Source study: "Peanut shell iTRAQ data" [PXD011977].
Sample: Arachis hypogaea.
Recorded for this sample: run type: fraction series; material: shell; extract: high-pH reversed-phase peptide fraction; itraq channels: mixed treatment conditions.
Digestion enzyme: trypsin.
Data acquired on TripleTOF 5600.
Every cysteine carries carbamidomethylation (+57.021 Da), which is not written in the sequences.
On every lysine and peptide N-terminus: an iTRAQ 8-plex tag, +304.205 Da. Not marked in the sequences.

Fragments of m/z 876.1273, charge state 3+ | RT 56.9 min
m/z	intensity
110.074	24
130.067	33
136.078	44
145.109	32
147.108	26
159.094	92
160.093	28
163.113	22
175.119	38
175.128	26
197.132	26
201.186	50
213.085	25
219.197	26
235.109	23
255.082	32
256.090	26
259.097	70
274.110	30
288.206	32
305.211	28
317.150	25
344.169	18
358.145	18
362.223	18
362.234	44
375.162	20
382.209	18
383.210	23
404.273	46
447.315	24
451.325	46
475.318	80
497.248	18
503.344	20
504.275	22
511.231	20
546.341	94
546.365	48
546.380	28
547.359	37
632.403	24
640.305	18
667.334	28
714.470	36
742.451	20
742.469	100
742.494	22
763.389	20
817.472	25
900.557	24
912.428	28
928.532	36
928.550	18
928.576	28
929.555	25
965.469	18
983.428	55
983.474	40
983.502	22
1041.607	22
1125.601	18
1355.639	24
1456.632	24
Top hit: GLAPVWLETGDTVANMYSELR
Certainty: high
Modified residues: only the fixed ones; Intensity explained: 36%; Neutral mass: 2625.360 Da; Order not fixed by the main ion series: P4-V5, L7-T9, G10-V13, N15-M16, S18-E19
Fragment matches: 175.119 [y(1)], 288.206 [y(2)], 504.275 [y(4)], 667.334 [y(5)], 912.428 [y(7)], 983.474 [y(8)], 1355.639 [y(12)], 362.234 [b(1)], 475.318 [b(2)], 546.365 [b(3)], 742.469 [b(5)], 928.550 [b(6)], 965.469 [y(8)-H2O], 447.315 [a(2)], 900.557 [a(6)], 383.210 [PVW internal], 136.078 [imm Y], 159.094 [imm W], 305.211 [intact tag]